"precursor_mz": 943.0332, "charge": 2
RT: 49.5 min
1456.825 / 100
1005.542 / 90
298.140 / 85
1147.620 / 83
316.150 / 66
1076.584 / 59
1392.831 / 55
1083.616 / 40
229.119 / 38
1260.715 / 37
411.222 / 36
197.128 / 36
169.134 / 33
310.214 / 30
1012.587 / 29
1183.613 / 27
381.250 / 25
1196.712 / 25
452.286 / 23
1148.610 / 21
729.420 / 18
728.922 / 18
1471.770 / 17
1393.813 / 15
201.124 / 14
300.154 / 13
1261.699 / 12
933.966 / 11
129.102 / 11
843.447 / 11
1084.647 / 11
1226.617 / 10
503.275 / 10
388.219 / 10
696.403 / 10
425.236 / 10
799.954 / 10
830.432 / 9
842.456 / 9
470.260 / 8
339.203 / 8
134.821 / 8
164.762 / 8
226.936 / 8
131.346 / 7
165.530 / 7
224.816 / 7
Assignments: y4 at 388.22; y9 at 1005.54; y9^2+ at 503.28; y10 +A at 1076.58; y11 +A at 1147.62; y12 +I at 1260.72; y14 +PV at 1456.83; y14^2+ at 728.92; b2 +DL at 229.12; b3 +S at 316.15; y1-18 at 129.10; y10-64 at 1012.59; y11-64 at 1083.62; y12-64 at 1196.71; y14-64 at 1392.83; b3-18 at 298.14; b4-18 at 411.22; a2 at 201.12; internal PV-28 at 169.13; internal PV at 197.13; internal LPV at 310.21; internal PVIA at 381.25; internal PVIAA at 452.29; y14^2+ isotope at 729.42
Suggested sequence: DLSLPVIAAPM(ox)FLISGPK
Confidence: very likely, 90%
Error: +4.7 ppm
Intensity explained: 79%
Bonds covered: 8 of 17
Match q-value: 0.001
Protein: 2-nitropropane dioxygenase NPD (Celly_1059, F0RET3)
Organism: Cellulophaga lytica
Precursor neutral mass: 1884.052 Da

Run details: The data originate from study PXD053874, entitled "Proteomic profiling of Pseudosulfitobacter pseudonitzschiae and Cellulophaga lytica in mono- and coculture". Species listed for the study: Cellulophaga lytica and Pseudosulfitobacter pseudonitzschiae. Sample conditions: material: cells from agar colonies; medium: RMAR agar (1.2% agar). The enzyme used for digestion was trypsin. Instrument: Orbitrap Exploris 480 (fragmentation by HCD).